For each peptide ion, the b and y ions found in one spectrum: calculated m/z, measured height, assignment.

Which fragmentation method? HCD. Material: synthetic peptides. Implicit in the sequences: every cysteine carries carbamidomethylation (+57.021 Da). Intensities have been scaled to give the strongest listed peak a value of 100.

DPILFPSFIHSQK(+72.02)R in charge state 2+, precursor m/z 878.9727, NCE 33
  [175.119, 4] y1
  [213.087, 12] b2
  [326.171, 52] b3
  [375.235, 2] y2
  [439.255, 26] b4
  [494.272, 1] y7^2
  [503.294, 3] y3
  [537.788, 2] y8^2
  [586.315, 19] y9^2
  [586.324, 19] b5
  [590.326, 8] y4
  [659.849, 7] y10^2
  [716.391, 1] y11^2
  [727.385, 12] y5
  [770.408, 1] b7
  [821.459, 1] y13^2
  [840.469, 6] y6
  [987.537, 5] y7
  [1074.569, 8] y8
  [1171.622, 100] y9
  [1318.690, 36] y10
  [1431.774, 14] y11
  [1544.858, 2] y12

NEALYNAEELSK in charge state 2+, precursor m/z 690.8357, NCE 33
  [147.113, 51] y1
  [234.145, 38] y2
  [244.093, 100] b2
  [315.130, 93] b3
  [347.229, 18] y3
  [428.214, 13] b4
  [476.271, 18] y4
  [591.277, 9] b5
  [605.314, 9] y5
  [676.351, 17] y6
  [790.394, 42] y7
  [953.457, 76] y8
  [1066.542, 37] y9
  [1137.579, 50] y10

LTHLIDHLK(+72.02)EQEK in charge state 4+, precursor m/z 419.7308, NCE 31
  [147.113, 41] y1
  [215.139, 14] b2
  [245.129, 1] y5^3
  [276.155, 9] y2
  [347.200, 5] b6^2
  [352.198, 17] b3
  [415.730, 15] b7^2
  [442.242, 7] y10^3
  [487.928, 22] y11^3
  [492.261, 9] y7^2
  [521.611, 100] y12^3
  [533.257, 21] y4
  [549.775, 19] y8^2
  [606.317, 4] y9^2
  [636.851, 2] b10^2
  [662.859, 27] y10^2
  [693.393, 1] b6
  [733.373, 15] y5
  [830.452, 4] b7
  [846.457, 22] y6
  [983.516, 2] y7
  [1098.543, 5] y8

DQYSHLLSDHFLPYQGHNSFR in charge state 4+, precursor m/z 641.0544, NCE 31
  [175.119, 39] y1
  [244.093, 100] b2
  [316.127, 3] b5^2
  [322.187, 5] y2
  [330.664, 23] y5^2
  [359.175, 44] y6^2
  [407.156, 8] b3
  [409.219, 11] y3
  [423.204, 3] y7^2
  [448.539, 5] b11^3
  [494.188, 2] b4
  [501.581, 20] y12^3
  [523.262, 45] y4
  [539.923, 5] y13^3
  [553.262, 90] y9^2
  [568.934, 1] y14^3
  [598.770, 16] b10^2
  [609.804, 29] y10^2
  [631.247, 5] b5
  [660.321, 23] y5
  [672.304, 29] b11^2
  [683.339, 6] y11^2
  [690.010, 2] y17^3
  [717.343, 29] y6
  [718.333, 15] b18^3
  [719.020, 10] y18^3
  [728.846, 22] b12^2
  [744.331, 11] b6
  [751.868, 4] y12^2
  [773.375, 10] y19^3
  [777.373, 3] b13^2
  [845.401, 39] y7
  [852.898, 6] y14^2
  [857.415, 9] b7
  [909.440, 19] y15^2
  [922.934, 1] b15^2
  [944.447, 3] b8
  [951.444, 2] b16^2
  [965.982, 9] y16^2
  [1008.465, 18] y8
  [1059.474, 16] b9
  [1105.517, 45] y9
  [1196.533, 2] b10
  [1218.601, 12] y10
  [1223.588, 2] y20^2

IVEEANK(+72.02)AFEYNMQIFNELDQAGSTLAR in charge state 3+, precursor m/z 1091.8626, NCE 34
  [175.119, 63] y1
  [213.160, 31] b2
  [246.156, 29] y2
  [359.240, 21] y3
  [460.288, 17] y4
  [547.320, 19] y5
  [604.341, 96] y6
  [656.325, 13] b6
  [675.378, 57] y7
  [803.437, 66] y8
  [856.441, 29] b7
  [918.464, 98] y9
  [927.478, 25] b8
  [1031.548, 68] y10
  [1160.591, 30] y11
  [1203.589, 17] b10
  [1274.634, 71] y12
  [1421.702, 100] y13
  [1534.786, 29] y14
  [1662.845, 16] y15